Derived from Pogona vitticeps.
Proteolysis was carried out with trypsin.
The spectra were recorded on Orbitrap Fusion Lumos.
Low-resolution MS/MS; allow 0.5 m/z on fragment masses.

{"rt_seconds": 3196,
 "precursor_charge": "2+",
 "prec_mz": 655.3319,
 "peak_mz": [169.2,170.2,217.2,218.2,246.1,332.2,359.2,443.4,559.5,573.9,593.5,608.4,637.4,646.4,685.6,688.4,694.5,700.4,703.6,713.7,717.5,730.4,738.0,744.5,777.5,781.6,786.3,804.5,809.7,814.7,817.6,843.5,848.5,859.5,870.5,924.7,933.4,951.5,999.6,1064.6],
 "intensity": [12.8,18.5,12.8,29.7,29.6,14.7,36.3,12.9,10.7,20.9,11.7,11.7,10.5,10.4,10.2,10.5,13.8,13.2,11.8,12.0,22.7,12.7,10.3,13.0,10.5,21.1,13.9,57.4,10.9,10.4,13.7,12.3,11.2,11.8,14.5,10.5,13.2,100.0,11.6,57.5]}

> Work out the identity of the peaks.
951.5 -> y10; 1064.6 -> y11; 804.5 -> y9; 359.2 -> b3; 218.2 -> a2; 246.1 -> b2; 717.5 -> y8; 332.2 -> y4; 700.4 -> y8-NH3; 848.5 -> b8-NH3; 559.5 -> y6; 646.4 -> precursor-H2O^2

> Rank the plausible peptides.
- NMLFSGTNIGAGK: 99%

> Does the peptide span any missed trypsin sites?
No missed sites.